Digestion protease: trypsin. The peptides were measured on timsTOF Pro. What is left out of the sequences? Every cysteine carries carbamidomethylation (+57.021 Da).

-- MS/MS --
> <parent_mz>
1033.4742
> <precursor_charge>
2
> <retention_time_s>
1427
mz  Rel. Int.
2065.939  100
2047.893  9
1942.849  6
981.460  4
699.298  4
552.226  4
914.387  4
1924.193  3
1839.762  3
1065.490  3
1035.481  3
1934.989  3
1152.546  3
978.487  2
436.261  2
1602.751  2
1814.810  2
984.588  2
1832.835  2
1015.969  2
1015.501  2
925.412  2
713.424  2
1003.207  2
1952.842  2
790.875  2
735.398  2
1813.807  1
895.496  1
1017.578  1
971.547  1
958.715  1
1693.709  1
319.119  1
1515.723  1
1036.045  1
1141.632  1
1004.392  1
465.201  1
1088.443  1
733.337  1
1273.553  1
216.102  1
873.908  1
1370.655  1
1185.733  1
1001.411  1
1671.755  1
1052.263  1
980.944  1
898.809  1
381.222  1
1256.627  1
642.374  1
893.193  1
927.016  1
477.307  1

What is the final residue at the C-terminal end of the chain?
Serine (S)

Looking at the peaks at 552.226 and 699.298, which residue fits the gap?
Gap of 147.072 observed, consistent with residue mass 147.068 for phenylalanine (F).

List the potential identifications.
- LLEGEDAHLSSSQFSSGSQS	0.99

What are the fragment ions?
2065.939 [precursor] | 1942.849 [b(19)-H2O] | 699.298 [y(7)] | 552.226 [y(6)] | 914.387 [y(9)] | 1839.762 [y(18)] | 1152.546 [b(11)] | 978.487 [b(9)] | 1814.810 [b(18)-H2O] | 1832.835 [b(18)] | 1952.842 [y(19)] | 1693.709 [y(17)-NH3] | 465.201 [y(5)] | 1088.443 [y(11)] | 216.102 [y(2)-H2O] | 1001.411 [y(10)] | 1671.755 [b(16)-NH3] | 980.944 [b(19) 2+]

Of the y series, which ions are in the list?
y5, y6, y7, y9, y10, y11, y18 and y19.